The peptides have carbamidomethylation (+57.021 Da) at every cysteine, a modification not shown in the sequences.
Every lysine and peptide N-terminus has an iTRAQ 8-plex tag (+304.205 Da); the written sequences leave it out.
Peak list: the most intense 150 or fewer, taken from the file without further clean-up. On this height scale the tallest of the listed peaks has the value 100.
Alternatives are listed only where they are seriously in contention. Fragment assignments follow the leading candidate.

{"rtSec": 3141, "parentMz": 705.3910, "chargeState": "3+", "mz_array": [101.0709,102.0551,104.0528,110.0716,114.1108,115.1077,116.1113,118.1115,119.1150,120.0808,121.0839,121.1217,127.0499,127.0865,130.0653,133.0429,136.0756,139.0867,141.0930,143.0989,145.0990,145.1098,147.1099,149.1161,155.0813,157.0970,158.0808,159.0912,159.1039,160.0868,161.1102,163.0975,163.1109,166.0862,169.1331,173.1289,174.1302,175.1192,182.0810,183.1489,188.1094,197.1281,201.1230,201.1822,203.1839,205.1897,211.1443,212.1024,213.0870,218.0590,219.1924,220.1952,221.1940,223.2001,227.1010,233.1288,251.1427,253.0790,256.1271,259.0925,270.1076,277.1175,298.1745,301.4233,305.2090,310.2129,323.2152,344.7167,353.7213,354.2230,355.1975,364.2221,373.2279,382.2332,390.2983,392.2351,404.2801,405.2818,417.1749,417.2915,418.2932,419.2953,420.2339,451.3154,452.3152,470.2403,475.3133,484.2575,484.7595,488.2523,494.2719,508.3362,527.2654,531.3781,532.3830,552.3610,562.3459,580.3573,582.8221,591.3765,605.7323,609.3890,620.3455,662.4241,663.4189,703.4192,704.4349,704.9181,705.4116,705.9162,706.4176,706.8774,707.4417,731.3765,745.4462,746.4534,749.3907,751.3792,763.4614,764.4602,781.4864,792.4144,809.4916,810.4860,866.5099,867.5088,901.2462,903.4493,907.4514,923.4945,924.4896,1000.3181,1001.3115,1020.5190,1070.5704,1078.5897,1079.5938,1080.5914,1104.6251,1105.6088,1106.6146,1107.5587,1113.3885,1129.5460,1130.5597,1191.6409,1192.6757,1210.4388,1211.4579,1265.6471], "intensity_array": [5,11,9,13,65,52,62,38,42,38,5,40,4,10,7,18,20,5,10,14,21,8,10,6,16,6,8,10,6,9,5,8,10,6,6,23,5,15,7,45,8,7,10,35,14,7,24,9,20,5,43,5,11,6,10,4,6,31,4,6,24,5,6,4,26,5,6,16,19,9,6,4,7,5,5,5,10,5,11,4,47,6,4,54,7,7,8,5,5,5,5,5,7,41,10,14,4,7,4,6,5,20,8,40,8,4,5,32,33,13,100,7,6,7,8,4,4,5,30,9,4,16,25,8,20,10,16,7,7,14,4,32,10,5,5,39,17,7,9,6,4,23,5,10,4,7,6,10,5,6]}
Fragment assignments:
104.0528  M immonium
114.1108  tag reporter
115.1077  tag reporter
116.1113  tag reporter
118.1115  tag reporter
119.1150  tag reporter
121.1217  tag reporter
133.0429  C(cam) immonium
212.1024  GPG internal
256.1271  PGT internal
270.1076  GPD internal
344.7167  y(4)-H2O^2
353.7213  y(4)^2
354.2230  y(4)^2 iso1
373.2279  y(5)-H2O^2
382.2332  y(5)^2
390.2983  a(1)
417.1749  FGPD internal
418.2932  b(1)
419.2953  b(1) iso1
451.3154  y(1)
452.3152  y(1) iso1
531.3781  b(2)
532.3830  b(2) iso1
552.3610  y(2)
591.3765  y(3)-H2O
609.3890  y(3)
662.4241  b(3)
745.4462  y(5)-H2O
746.4534  y(5)-H2O iso1
763.4614  y(5)
764.4602  y(5) iso1
809.4916  b(4)
866.5099  b(5)
867.5088  b(5) iso1
923.4945  y(6)
924.4896  y(6) iso1
1078.5897  b(7)
1079.5938  b(7) iso1
1080.5914  b(7) iso2
Possible identities:
#1 LIMFGPDICGPGTK 99%
PTMs: only the fixed ones | Formula: C81[13C]14H156N22[15N]2O25S2 | Error: -0.6 ppm | Matched intensity: 42% | Bond coverage: 12 of 13 | Measured neutral mass: 2113.151 Da | Cleavage: one end was not made by the enzyme | Order taken from the database: P6-D7

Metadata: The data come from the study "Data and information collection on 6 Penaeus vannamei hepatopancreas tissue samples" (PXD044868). The origin of the sample is Penaeus vannamei. Sample details: material: hepatopancreas; treatment: white spot syndrome virus infection; time: 12 h post infection. The peptides result from digestion with trypsin. Which instrument? Q Exactive HF.